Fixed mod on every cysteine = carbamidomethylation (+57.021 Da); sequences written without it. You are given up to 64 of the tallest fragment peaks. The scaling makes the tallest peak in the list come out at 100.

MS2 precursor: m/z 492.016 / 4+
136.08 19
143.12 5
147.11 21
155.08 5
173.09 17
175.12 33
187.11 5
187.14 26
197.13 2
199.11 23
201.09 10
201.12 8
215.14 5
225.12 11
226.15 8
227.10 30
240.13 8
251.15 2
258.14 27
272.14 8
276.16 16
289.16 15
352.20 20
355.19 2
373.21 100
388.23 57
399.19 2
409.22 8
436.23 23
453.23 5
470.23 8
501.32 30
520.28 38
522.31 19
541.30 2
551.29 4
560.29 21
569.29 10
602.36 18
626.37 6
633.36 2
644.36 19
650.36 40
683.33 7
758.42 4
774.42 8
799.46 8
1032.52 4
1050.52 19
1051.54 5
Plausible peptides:
- TLHGLQPKEDVNIFPEK, probability 99%
Modifications: none; Explained intensity: 59%; Bonds covered: 11 of 16; Order taken from the database: T1-L2, P7-D10, V11-N12
Matched peaks:
136.08 19 n/a
143.12 5 n/a
147.11 21 y1+
155.08 5 n/a
173.09 17 n/a
175.12 33 n/a
187.11 5 y3++
187.14 26 a2+
197.13 2 b2-H2O+
199.11 23 internal PE-CO
201.09 10 n/a
201.12 8 n/a
215.14 5 b2+
225.12 11 n/a
226.15 8 internal PK
227.10 30 internal PE
240.13 8 n/a
251.15 2 internal LH
258.14 27 y2-H2O+
272.14 8 n/a
276.16 16 y2+
289.16 15 n/a
352.20 20 b3+
355.19 2 y3-H2O+
373.21 100 y3+
388.23 57 n/a
399.19 2 n/a
409.22 8 b4+
436.23 23 internal HGLQ
453.23 5 n/a
470.23 8 internal PKED
501.32 30 n/a
520.28 38 y4+
522.31 19 b5+
541.30 2 n/a
551.29 4 b10-H2O++
560.29 21 b10++
569.29 10 internal PKEDV
602.36 18 n/a
626.37 6 n/a
633.36 2 y5+
644.36 19 n/a
650.36 40 b6+
683.33 7 internal PKEDVN
758.42 4 n/a
774.42 8 n/a
799.46 8 n/a
1032.52 4 n/a
1050.52 19 n/a
1051.54 5 n/a

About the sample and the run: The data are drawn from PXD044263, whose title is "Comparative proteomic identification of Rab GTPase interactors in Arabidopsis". The biological source of the sample is Arabidopsis thaliana. Recorded for this sample: strain: Col-0; material: roots; treatment: naphthyl acetic acid; dose: 5 µM; time: 3 days after treatment (17 days growth); medium: 0.3x Murashige and Skoog, 1% sucrose, liquid; extract: anti-GFP co-immunoprecipitation of crosslinked microsomes. Cleaved with trypsin. Acquisition instrument: Q Exactive.